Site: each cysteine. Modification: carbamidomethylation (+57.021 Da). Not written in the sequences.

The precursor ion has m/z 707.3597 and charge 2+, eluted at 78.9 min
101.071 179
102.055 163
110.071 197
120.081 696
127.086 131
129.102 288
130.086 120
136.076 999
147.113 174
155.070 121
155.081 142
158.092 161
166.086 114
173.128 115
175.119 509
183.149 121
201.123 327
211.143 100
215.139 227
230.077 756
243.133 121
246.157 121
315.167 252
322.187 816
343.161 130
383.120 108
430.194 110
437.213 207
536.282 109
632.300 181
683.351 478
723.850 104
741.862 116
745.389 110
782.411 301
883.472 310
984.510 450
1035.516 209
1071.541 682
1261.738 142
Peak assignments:
* 120.081 = immonium F
* 158.092 = y1-NH3
* 173.128 = internal-LS-CO
* 175.119 = y1
* 201.123 = internal-LS
* 230.077 = b3
* 315.167 = a4
* 322.187 = y2
* 343.161 = b4
* 430.194 = b5
* 437.213 = y3
* 536.282 = y4
* 683.351 = y5
* 782.411 = y6
* 883.472 = y7
* 984.510 = y8
* 1071.541 = y9
Best candidate: GGDLSTTVFVDFR (near certain)
Mods: none | Calculated mass: 1412.6936 Da | Precursor mass error: +8.0 ppm | Explained intensity: 60% | Bonds covered: 10 of 12 | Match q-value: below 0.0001 | Residues whose order the peaks leave open: G1-D3

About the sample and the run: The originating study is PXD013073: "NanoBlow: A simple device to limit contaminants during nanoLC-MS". Material from Mus musculus was analysed. The study tests a simple gas-curtain device (NanoBlow) that keeps contaminant ions out of the mass spectrometer inlet during nanoLC-MS. A mouse brain tryptic digest was injected repeatedly at two peptide loads to follow contaminant build-up and peptide identifications over many injections. Conditions of this sample: material: brain tryptic digest; dose: 100 ng peptide injected. The protein sample was treated with trypsin for digestion. Instrument used: Q Exactive. Fragmentation used: HCD.